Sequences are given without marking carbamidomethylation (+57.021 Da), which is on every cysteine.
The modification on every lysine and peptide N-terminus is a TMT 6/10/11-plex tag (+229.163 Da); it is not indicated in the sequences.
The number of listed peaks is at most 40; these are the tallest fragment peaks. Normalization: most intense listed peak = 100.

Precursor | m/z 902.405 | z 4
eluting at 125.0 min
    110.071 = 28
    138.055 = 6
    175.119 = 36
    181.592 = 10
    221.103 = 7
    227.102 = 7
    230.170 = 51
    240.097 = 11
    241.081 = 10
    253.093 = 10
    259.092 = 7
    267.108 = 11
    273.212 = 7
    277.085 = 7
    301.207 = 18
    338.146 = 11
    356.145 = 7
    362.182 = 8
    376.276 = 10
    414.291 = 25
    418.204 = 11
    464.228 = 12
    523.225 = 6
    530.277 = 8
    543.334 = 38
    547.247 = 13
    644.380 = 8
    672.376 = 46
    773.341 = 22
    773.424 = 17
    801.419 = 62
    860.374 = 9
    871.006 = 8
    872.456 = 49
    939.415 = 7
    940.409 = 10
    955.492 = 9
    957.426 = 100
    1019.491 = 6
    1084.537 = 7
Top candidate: ALEEEAM[+15.9949]EQVGQAEHLEEEHDPSPEEQDR
Match confidence: probable, 90%
Next best: none found
Theoretical neutral mass: 3605.5903 Da | Share of listed intensity explained: 87% | Cleavages seen: 13 of 28 | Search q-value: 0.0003 | Observed mass: 3605.591 Da | Stretches of unproven order: E8-D21, P24-E25, Q27-D28
Ion assignments:
ion	m/z
y8	957.43
b5	801.42
tag ion	230.17
b6	872.46
b4	672.38
b3	543.33
y1	175.12
H immonium	110.07
b2	414.29
y6	773.34
b1	301.21
a5	773.42
y4	547.25
internal EH	267.11
internal AEH	338.15
y3	418.20
internal HD	253.09
internal EE-H2O	241.08
b7-CH4SO	955.49
y7	860.37
a4	644.38
b8-CH4SO	1084.54
internal PEE	356.15
internal M[+15.9949]E	277.09
y8-H2O	939.42
internal PE	227.10
a1	273.21
internal EE	259.09
b7	1019.49

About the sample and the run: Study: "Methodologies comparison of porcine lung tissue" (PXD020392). Sample origin: Sus scrofa domesticus. The sample: material: lung tissue; tmt mix: control and hydrogen sulfide inhalation lung samples; fraction: fraction 4. Peptides were generated by digestion with trypsin. The measurements used Orbitrap Fusion Lumos as the mass spectrometer and HCD for fragmentation.